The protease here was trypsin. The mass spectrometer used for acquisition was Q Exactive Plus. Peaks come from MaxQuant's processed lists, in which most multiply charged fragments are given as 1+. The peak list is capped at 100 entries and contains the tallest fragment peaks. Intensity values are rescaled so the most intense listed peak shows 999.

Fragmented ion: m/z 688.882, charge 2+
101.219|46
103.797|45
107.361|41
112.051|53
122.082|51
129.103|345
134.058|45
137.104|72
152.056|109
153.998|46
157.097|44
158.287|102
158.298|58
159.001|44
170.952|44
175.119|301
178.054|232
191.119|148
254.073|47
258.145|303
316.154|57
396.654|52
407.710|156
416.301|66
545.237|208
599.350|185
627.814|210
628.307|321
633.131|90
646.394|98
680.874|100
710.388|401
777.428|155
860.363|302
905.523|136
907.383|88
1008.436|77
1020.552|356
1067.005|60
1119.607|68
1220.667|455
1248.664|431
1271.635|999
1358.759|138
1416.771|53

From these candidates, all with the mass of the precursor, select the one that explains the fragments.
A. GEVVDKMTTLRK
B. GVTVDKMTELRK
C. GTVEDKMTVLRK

Pick B, GVTVDKMTELRK. b and y ions matched to peaks: 1 for A, 8 for B and 3 for C.

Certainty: 99%
Peak assignments:
y3 416.301
y5 646.394
y6 777.428
y7 905.523
y8 1020.552
y10 1220.667
b2 157.097
b3 258.145
b8-H2O 2+ 407.710
a2 129.103